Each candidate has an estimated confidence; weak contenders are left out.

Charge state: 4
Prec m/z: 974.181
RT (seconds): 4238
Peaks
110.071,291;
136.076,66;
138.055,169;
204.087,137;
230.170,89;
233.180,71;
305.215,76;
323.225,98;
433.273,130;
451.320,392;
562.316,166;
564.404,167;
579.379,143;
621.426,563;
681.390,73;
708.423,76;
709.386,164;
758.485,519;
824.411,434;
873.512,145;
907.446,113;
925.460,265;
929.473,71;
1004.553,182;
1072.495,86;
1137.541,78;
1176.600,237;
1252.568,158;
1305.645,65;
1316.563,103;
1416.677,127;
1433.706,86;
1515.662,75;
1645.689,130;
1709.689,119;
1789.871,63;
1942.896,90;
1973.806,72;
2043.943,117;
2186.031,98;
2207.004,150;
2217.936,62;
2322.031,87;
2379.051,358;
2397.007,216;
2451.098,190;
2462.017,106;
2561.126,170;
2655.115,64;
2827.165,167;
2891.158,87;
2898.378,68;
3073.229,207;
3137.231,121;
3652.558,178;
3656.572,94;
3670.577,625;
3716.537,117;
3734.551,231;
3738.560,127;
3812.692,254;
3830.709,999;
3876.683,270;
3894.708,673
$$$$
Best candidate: (+304.21)-QEFDTM(+15.99)EDQAGDYTMLQDQEGDMDHGLK(+304.21) and a sodium ion in place of a proton (+21.982 Da), position not fixed by the fragments, very likely
Observed mass: 3892.695 Da
Ions assigned: 110.071 -> imm. H | 136.076 -> imm. Y | 305.215 -> cleaved tag | 433.273 -> b1 | 451.320 -> y1 | 562.316 -> b2 | 564.404 -> y2 | 621.426 -> y3 | 681.390 -> a3 | 709.386 -> b3 | 758.485 -> y4 | 824.411 -> b4 | 873.512 -> y5 | 907.446 -> b5-H2O | 925.460 -> b5 | 1004.553 -> y6 | 1072.495 -> b6 | 1137.541 -> b7-CH4SO | 1176.600 -> y8 | 1252.568 -> b8-CH4SO | 1305.645 -> y9 | 1316.563 -> b8 | 1416.677 -> y10-NH3 | 1433.706 -> y10 | 1515.662 -> b10 | 1645.689 -> b12-CH4SO | 1709.689 -> b12 | 1789.871 -> y13 | 1973.806 -> b14 | 2217.936 -> b16 | 2322.031 -> y17 | 2379.051 -> y18 | 2397.007 -> b18-CH4SO | 2561.126 -> y20-NH3

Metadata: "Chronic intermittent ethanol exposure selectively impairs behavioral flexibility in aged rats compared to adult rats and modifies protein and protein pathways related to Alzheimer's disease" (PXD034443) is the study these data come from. Sampled organism(s): Rattus norvegicus. Protease for the digest: trypsin. Mass spectrometer: Q Exactive HF.